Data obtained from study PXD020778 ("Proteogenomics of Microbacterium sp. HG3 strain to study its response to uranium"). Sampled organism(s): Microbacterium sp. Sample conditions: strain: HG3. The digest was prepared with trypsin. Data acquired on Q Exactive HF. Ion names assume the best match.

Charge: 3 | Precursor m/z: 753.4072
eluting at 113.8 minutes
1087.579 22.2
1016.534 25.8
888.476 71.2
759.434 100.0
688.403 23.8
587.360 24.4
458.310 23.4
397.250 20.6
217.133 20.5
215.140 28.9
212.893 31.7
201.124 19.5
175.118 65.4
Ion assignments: 175.118 y1 +R, 458.310 y4 +ALV, 587.360 y5 +E, 688.403 y6 +T, 759.434 y7 +A, 888.476 y8 +E, 1016.534 y9 +Q, 1087.579 y10 +A, 215.140 b2 +LT, 397.250 b4-H2O, 201.124 TV internal
Best match: LTTVVQPFDGLAQEATEALVR (90%)
Calculated mass: 2257.1954 Da; Precursor mass error: +1.9 ppm; Share of listed intensity explained: 89%; Residues the ladder does not order: L1-T2, T3-L11, A18-V20